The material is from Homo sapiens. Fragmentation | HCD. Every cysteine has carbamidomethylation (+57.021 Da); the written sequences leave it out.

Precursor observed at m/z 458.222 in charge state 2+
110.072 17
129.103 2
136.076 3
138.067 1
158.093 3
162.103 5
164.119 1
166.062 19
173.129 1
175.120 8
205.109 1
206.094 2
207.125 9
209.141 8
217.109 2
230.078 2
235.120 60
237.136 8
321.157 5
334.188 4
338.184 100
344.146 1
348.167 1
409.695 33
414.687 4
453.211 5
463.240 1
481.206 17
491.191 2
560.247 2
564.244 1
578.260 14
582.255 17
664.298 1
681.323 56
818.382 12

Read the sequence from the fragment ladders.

Precursor at m/z 458.222 and 2+, hence neutral mass 914.429 Da.

Stepping through the y ions from the C-terminus, beginning from water plus a proton (19.018):
y1 175.120: +156.102 = R
y2 338.184: +163.064 = Y
y3 453.211: +115.027 = D
y4 582.255: +129.044 = E
y5 681.323: +99.068 = V
y6 818.382: +137.059 = H
From the last y ion to the intact peptide (MH+): 97.05 = P

b series from the N-terminal end, starting value H+ (1.007):
b2 235.120: +234.113 = a gap that may be A + Y, or F + S, or H + P (this step gives no order)
b3 334.188: +99.068 = V
b5 578.260: +244.072 = a gap that may be D + E, or M(+15.99) + P (this step gives no order)
From the last b ion to the whole peptide (MH+, less water): 319.17 = a gap that may be R + Y (this step gives no order)

So the match is PHVEDYR, and its mass works out to 914.425 Da.

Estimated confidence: 99%
Fragment matches: [(110.072, "imm. H"), (136.076, "imm. Y"), (158.093, "y1-NH3"), (175.120, "y1"), (207.125, "a2"), (209.141, "HV-CO internal"), (217.109, "b2-H2O"), (235.120, "b2"), (237.136, "HV internal"), (321.157, "y2-NH3"), (334.188, "b3"), (338.184, "y2"), (344.146, "VED internal"), (409.695, "y6(2+)"), (453.211, "y3"), (481.206, "HVED internal"), (560.247, "b5-H2O"), (564.244, "y4-H2O"), (578.260, "b5"), (582.255, "y4"), (664.298, "y5-NH3"), (681.323, "y5"), (818.382, "y6")]